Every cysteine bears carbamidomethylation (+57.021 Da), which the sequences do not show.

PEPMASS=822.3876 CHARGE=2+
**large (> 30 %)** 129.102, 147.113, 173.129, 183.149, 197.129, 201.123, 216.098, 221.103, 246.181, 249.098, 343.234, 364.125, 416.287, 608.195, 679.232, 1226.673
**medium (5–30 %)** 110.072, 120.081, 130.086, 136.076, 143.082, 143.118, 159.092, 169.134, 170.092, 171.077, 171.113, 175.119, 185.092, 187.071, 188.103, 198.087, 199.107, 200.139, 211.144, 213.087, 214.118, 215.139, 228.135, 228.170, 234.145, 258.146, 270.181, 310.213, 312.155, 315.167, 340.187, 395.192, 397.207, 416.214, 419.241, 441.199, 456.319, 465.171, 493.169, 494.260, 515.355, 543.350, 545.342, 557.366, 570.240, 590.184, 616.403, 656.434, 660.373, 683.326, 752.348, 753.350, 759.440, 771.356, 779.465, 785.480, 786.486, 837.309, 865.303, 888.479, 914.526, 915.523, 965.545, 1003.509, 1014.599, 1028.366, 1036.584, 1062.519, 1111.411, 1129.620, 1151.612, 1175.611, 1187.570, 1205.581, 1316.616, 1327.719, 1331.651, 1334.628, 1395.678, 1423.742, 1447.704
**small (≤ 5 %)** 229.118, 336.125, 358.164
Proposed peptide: [Gln->pyro-Glu]-QHDEDAWYTVGIVK - 99%
Calculated mass: 1642.7627 Da | Bonds covered: 11 of 13 | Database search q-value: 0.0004 | Order taken from the database: Q1-H2, G11-I12
Matched peaks: [(110.072, "imm(H)"), (129.102, "y(1)-H2O"), (130.086, "y(1)-NH3"), (136.076, "imm(Y)"), (147.113, "y(1)"), (159.092, "imm(W)"), (221.103, "a(2)"), (228.170, "y(2)-H2O"), (246.181, "y(2)"), (249.098, "b(2)"), (258.146, "int(TVG)"), (270.181, "int(VGI)"), (364.125, "b(3)"), (416.287, "y(4)"), (465.171, "a(4)"), (493.169, "b(4)"), (515.355, "y(5)"), (590.184, "b(5)-H2O"), (608.195, "b(5)"), (616.403, "y(6)"), (679.232, "b(6)"), (779.465, "y(7)"), (865.303, "b(7)"), (965.545, "y(8)"), (1028.366, "b(8)"), (1036.584, "y(9)"), (1111.411, "b(9)-H2O"), (1151.612, "y(10)"), (1395.678, "y(12)")]

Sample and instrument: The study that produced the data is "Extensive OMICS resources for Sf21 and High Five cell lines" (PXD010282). Species in the dataset: Spodoptera frugiperda and Trichoplusia ni. Peptides were generated by digestion with trypsin. Charge deconvolution was applied to those fragments whose charge was readable.